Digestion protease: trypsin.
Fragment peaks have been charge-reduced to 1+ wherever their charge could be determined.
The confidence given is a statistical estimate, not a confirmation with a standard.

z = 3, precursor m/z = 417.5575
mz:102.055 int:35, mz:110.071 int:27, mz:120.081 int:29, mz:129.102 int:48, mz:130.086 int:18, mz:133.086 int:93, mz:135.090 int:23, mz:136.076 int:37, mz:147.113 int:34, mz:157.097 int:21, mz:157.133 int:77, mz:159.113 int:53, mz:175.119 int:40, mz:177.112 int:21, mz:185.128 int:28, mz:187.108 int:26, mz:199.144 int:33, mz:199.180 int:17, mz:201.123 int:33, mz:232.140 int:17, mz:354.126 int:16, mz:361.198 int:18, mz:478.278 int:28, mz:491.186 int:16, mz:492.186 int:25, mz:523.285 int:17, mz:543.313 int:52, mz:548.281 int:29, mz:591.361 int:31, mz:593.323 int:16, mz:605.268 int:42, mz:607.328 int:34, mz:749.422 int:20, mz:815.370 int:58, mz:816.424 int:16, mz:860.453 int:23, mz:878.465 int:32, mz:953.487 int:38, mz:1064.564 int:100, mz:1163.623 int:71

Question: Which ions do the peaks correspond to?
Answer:
147.113 → y1 +K
159.113 → y3^2+ +VA
543.313 → y5 +PE
816.424 → y7 +IC[Carbamidomethyl]
953.487 → y8 +H
1163.623 → y10 +PL
129.102 → y1-H2O
130.086 → y1-NH3
201.123 → y2-NH3
157.097 → a2
102.055 → Imm-E
110.071 → Imm-H

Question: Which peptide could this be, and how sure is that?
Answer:
  SPLHIC[Carbamidomethyl]PEVAK | 0.99

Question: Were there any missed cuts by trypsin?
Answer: No missed cleavages.

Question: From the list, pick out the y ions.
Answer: y1, y3, y5, y7, y8 and y10.

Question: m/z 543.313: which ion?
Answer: What appears at m/z 543.313 is y5, namely the last 5 residues (PEVAK), charge 1+.